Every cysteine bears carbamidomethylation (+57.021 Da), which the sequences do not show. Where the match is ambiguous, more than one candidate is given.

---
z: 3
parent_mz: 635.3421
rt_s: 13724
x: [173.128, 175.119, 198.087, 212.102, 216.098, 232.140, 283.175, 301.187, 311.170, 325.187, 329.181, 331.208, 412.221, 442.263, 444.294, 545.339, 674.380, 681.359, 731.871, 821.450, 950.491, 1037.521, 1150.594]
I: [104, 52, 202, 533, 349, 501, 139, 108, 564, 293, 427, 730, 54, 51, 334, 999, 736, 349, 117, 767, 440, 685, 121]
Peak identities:
* 175.119 = y1
* 198.087 = b3-H2O
* 212.102 = PN internal
* 216.098 = b3
* 232.140 = y2
* 301.187 = a4
* 311.170 = b4-H2O
* 325.187 = PNL internal
* 329.181 = b4
* 331.208 = y3
* 412.221 = PNLS internal
* 442.263 = b5
* 444.294 = y4
* 545.339 = y5
* 674.380 = y6
* 681.359 = y12 2+
* 821.450 = y7
* 950.491 = y8
* 1037.521 = y9
Plausible peptides:
1) GASLITPNLSEFETIVGR - very strong
Molecular formula: C84H138N22O28; Theoretical neutral mass: 1903.0051 Da; Explained intensity: 94%; Source protein: Bifunctional protein HldE (hldE, Q88D93); Taxon: Pseudomonas putida; Stretches of unproven order: G1-S3, P7-L9

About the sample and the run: Origin (species): Pseudomonas putida KT2440. Experimental condition: strain: PaW85 (KT2440 isogenic); material: whole cells; genotype: wild type; medium: M9 glucose + casamino acids; time: mid-log phase. Enzymatic digestion was performed using trypsin. Recorded on LTQ Orbitrap XL.